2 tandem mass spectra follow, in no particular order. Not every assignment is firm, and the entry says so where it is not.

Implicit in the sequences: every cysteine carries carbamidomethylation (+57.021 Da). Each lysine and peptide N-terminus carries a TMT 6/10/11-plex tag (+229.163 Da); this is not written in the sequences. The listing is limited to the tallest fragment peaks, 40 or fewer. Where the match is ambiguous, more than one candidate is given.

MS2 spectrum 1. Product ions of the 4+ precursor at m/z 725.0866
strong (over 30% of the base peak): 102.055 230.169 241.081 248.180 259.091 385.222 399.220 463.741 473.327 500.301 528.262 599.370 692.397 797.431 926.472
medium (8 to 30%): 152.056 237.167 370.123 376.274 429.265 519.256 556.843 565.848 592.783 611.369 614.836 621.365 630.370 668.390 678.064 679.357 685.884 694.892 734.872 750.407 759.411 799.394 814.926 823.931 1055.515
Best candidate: AQAVS[Phospho]EEEEEEEGKSSS[Phospho]PK
Estimated probability: 70%
Not ruled out: AQAVS[Phospho]EEEEEEEGKSS[Phospho]SPK (prob. 15%); AQAVS[Phospho]EEEEEEEGKS[Phospho]SSPK (prob. 15%)
The peaks do not settle the modification site.
Species: Homo sapiens
Measured neutral mass: 2896.317 Da
Matched peaks for the first candidate:
m/z 376.274: y1
m/z 473.327: y2
m/z 237.167: y2²⁺
m/z 614.836: y7²⁺
m/z 679.357: y8²⁺
m/z 429.265: b2
m/z 500.301: b3
m/z 599.370: b4
m/z 565.848: y7-H3PO4²⁺
m/z 630.370: y8-H3PO4²⁺
m/z 694.892: y9-H3PO4²⁺
m/z 734.872: y9-H2O²⁺
m/z 759.411: y10-H3PO4²⁺
m/z 799.394: y10-H2O²⁺
m/z 823.931: y11-H3PO4²⁺
m/z 668.390: b5-H3PO4
m/z 797.431: b6-H3PO4
m/z 926.472: b7-H3PO4
m/z 1055.515: b8-H3PO4
m/z 241.081: internal EE-H2O
m/z 259.091: internal EE
m/z 102.055: Imm-E
m/z 230.169: cleaved tag

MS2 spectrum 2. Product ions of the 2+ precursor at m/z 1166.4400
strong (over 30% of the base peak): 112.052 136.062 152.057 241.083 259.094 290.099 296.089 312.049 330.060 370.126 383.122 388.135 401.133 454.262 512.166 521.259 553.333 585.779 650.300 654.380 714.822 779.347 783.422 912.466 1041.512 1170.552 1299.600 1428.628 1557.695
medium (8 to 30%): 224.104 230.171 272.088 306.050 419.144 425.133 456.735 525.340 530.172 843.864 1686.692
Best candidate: SHVTEEEEEEEEEESDS[Phospho]
Estimated probability: 55%
Not ruled out: SHVTEEEEEEEEEES[Phospho]DS (prob. 45%)
The peaks do not settle the modification site.
Species: Homo sapiens
Measured neutral mass: 2330.865 Da
Matched peaks for the first candidate:
m/z 454.262: b2
m/z 553.333: b3
m/z 654.380: b4
m/z 783.422: b5
m/z 912.466: b6
m/z 1041.512: b7
m/z 1170.552: b8
m/z 585.779: b8²⁺
m/z 1299.600: b9
m/z 650.300: b9²⁺
m/z 1428.628: b10
m/z 714.822: b10²⁺
m/z 1557.695: b11
m/z 779.347: b11²⁺
m/z 843.864: b12²⁺
m/z 290.099: y3-H3PO4
m/z 419.144: y4-H3PO4
m/z 525.340: a3
m/z 241.083: internal EE-H2O
m/z 259.094: internal EE
m/z 370.126: internal EEE-H2O
m/z 388.135: internal EEE
m/z 230.171: cleaved tag

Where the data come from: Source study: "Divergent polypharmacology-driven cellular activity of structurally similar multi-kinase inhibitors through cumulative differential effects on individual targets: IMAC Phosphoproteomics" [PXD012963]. Sample source (organism): Homo sapiens. The study compares two structurally related multi-kinase inhibitors, foretinib and cabozantinib, in lung cancer cells to explain their different anticancer activity. This dataset holds IMAC phosphoproteomics of H1155 cells treated with either drug or DMSO in duplicate, with all six samples combined in one TMT 6-plex pool and split into fractions. H1155 cells treated 3 h with 1 µM drug or DMSO; TMT 6-plex labelling, basic pH reversed-phase fractionation into 12 fractions, IMAC phosphopeptide enrichment; nano C18 LC, 120 min gradient, Q Exactive Plus data-dependent MS/MS.